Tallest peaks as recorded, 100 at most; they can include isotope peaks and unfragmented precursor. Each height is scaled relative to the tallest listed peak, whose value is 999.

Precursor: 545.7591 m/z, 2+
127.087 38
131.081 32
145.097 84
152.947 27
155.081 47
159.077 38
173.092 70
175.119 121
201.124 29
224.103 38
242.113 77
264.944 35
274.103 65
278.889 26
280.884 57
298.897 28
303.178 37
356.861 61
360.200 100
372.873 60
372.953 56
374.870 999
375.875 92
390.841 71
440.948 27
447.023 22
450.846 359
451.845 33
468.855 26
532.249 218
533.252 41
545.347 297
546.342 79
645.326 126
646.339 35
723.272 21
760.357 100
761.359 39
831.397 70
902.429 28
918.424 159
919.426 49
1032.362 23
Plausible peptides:
  ATSADIGDNAR - secure
Modified residues: none
Calculated monoisotopic mass: 1089.5051 Da
Explained intensity: 34%
Backbone bonds with an ion: 7 of 10
Protein's organism: Salpingoeca rosetta
Ions assigned: 145.097 a2; 155.081 b2-H2O; 173.092 b2; 175.119 y1; 242.113 b3-H2O; 274.103 internal-SAD; 360.200 y3; 532.249 y5; 533.252 y5 isotope; 645.326 y6; 760.357 y7; 761.359 y7 isotope; 831.397 y8; 918.424 y9; 919.426 y9 isotope

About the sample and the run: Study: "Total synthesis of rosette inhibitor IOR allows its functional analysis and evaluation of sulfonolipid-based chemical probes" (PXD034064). Enzymatic digestion was performed using trypsin.